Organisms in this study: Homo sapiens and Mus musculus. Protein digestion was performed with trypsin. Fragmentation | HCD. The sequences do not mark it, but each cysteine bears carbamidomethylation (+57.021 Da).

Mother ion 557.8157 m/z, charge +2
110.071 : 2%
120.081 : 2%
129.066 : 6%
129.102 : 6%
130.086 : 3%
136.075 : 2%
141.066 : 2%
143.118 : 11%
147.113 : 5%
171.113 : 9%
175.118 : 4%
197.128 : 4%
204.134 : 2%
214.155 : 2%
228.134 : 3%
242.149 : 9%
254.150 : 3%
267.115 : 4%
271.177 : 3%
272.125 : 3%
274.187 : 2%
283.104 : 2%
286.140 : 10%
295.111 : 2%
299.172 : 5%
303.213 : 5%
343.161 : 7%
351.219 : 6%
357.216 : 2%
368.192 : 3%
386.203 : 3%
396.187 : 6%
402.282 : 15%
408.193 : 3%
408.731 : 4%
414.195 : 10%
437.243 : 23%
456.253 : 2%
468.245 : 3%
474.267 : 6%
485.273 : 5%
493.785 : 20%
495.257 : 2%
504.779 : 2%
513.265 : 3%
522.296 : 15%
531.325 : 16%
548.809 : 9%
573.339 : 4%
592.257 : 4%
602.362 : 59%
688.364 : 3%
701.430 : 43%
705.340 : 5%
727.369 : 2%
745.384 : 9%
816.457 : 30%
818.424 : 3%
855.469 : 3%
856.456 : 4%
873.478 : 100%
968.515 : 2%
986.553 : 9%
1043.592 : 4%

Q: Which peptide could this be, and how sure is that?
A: AGLGDVAEVRK
Reliability: firm, 99%

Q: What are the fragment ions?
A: 147.113: y1 | 303.213: y2 | 402.282: y3 | 531.325: y4 | 602.362: y5 | 701.430: y6 | 351.219: y6^2 | 816.457: y7 | 408.731: y7^2 | 873.478: y8 | 437.243: y8^2 | 493.785: y9^2 | 1043.592: y10 | 522.296: y10^2 | 129.066: b2 | 242.149: b3 | 299.172: b4 | 414.195: b5 | 513.265: b6 | 968.515: b10 | 129.102: y1-H2O | 130.086: y1-NH3 | 855.469: y8-H2O | 856.456: y8-NH3 | 485.273: y9-NH3^2 | 396.187: b5-H2O | 495.257: b6-H2O | 214.155: a3 | 271.177: a4 | 386.203: a5 | 548.809: precursor-H2O^2 | 143.118: GL-CO internal | 171.113: GL internal | 228.134: GLG internal | 272.125: GDV internal | 286.140: LGD internal | 343.161: GLGD internal | 456.253: AEVR internal

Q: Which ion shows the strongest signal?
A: m/z 873.478 = y8; the last 8 residues (GDVAEVRK), charge 1+.